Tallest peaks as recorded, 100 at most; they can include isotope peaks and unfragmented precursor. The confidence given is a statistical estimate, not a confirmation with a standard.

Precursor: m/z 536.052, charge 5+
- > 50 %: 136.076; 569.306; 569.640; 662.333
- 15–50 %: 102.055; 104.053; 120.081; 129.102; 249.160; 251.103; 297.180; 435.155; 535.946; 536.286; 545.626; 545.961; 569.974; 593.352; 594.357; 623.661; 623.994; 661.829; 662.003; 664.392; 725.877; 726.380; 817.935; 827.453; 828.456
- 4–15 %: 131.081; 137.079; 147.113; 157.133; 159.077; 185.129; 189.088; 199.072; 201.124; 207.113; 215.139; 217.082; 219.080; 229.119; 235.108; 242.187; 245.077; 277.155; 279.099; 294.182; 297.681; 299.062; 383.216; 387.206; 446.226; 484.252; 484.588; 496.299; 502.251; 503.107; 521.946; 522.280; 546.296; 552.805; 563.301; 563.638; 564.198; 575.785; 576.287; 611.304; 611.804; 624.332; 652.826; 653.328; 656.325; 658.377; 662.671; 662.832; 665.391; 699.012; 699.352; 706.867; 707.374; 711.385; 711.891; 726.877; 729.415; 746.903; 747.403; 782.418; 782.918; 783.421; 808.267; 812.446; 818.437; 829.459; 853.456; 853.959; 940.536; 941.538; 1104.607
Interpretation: MSTDEEDYAALKTAFTEDRAHFK
Match confidence: 99%
Elemental formula: C116H174N30O41S | Theoretical neutral mass: 2675.2173 Da | Matched intensity: 67% | Backbone bonds with an ion: 17 of 22 | From protein: TPR domain protein (Celly_0800, F0RCF5) | Position in protein: 131-153 | Species: Cellulophaga lytica | Observed mass: 2675.224 Da
Assignments: E immonium = 102.055, M immonium = 104.053, F immonium = 120.081, y1-H2O = 129.102, Y immonium = 136.076, Y immonium 13C = 137.079, y1 = 147.113, AL-CO internal = 157.133, AL internal = 185.129, ST internal = 189.088, TD-H2O internal = 199.072, YA-CO internal = 207.113, TD internal = 217.082, b2 = 219.080, YA internal = 235.108, LK internal = 242.187, DE internal = 245.077, DY-CO internal = 251.103, y2-NH3 = 277.155, DY internal = 279.099, y2 = 294.182, y6^2 = 387.206, b4 = 435.155, y12^3 = 484.252, y12^3 13C = 484.588, y8^2 = 502.251, y13^3 = 521.946, y13^3 13C = 522.280, y14^3 = 545.626, y14^3 13C = 545.961, y14^3 13C2 = 546.296, b5 = 564.198, y15^3 = 569.306, y15^3 13C = 569.640, y15^3 13C2 = 569.974, y9^2 = 575.785, y9^2 13C = 576.287, y10^2 = 611.304, y10^2 13C = 611.804, y16^3 = 623.661, y16^3 13C = 623.994, y16^3 13C2 = 624.332, y11-H2O^2 = 652.826, y11-H2O^2 13C = 653.328, y5 = 658.377, y11^2 = 661.829, y17^3 = 662.003, y17^3 13C = 662.333, y17^3 13C2 = 662.671, y12^2 = 725.877, y12^2 13C = 726.380, y12^2 13C2 = 726.877, y13^2 = 782.418, y13^2 13C = 782.918, y13^2 13C2 = 783.421, b7 = 808.267, y14^2 = 817.935, y14^2 13C = 818.437, y15^2 = 853.456, y15^2 13C = 853.959

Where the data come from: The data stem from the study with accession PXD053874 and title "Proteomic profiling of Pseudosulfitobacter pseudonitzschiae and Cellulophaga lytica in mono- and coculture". Species in the dataset: Cellulophaga lytica and Pseudosulfitobacter pseudonitzschiae. Sample conditions: material: cells from agar colonies; medium: RMAR agar (1.2% agar). Enzyme used for proteolysis: trypsin. Acquired on Orbitrap Exploris 480 with HCD.